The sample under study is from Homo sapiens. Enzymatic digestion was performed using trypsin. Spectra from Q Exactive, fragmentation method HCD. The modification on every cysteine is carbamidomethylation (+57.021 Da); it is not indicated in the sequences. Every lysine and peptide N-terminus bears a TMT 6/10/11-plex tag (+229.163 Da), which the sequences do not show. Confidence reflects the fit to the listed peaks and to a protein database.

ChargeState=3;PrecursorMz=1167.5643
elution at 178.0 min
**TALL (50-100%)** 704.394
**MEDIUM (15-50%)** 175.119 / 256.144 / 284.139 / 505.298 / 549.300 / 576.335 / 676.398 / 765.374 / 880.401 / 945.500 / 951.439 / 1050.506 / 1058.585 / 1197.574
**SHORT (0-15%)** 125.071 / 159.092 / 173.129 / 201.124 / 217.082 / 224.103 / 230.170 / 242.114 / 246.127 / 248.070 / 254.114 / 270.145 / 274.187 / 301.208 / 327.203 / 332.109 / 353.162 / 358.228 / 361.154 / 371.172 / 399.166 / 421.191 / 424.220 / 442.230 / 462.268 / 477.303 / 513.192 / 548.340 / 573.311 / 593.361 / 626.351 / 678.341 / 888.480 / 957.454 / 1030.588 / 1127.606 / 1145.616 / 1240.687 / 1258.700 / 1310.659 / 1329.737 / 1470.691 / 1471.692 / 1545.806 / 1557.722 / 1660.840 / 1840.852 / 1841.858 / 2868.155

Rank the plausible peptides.
AGFAQPSGLSLASEDPWSCLFVADSESSTVR [0.99]

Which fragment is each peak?
159.09 (imm. W), 173.13 (int(LS-CO)), 175.12 (y1), 201.12 (int(LS)), 217.08 (int(SE)), 224.10 (int(PSG-H2O)), 230.17 (cleaved tag), 242.11 (int(PSG)), 248.07 (int(SC)), 256.14 (int(PW-CO)), 274.19 (y2), 284.14 (int(PW)), 301.21 (b1), 332.11 (int(SED)), 353.16 (int(PWS-H2O)), 358.23 (b2), 361.15 (int(SCL)), 371.17 (int(PWS)), 399.17 (int(DPW)), 421.19 (int(CLF)), 442.23 (int(PSGLS)), 462.27 (y4), 477.30 (a3), 505.30 (b3), 548.34 (a4), 549.30 (y5), 576.34 (b4), 676.40 (a5), 678.34 (y6), 704.39 (b5), 765.37 (y7), 880.40 (y8), 888.48 (b7), 945.50 (b8), 951.44 (y9), 1030.59 (a9), 1050.51 (y10), 1058.59 (b9), 1127.61 (b10-H2O), 1145.62 (b10), 1197.57 (y11), 1240.69 (b11-H2O), 1258.70 (b11), 1310.66 (y12), 1329.74 (b12), 1470.69 (y13), 1471.69 (y13 isotope), 1545.81 (b14), 1557.72 (y14), 1660.84 (b15), 1840.85 (y16), 1841.86 (y16 isotope)

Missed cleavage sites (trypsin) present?
None were missed.

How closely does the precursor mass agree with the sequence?
The expected m/z is 1167.5662, making the error -1.7 ppm.

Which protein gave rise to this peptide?
NHL repeat-containing protein 2 (NHLRC2, Q8NBF2), residues 407 to 437.

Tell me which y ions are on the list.
y1, y2, y4, y5, y6, y7, y8, y9, y10, y11, y12, y13, y14 and y16.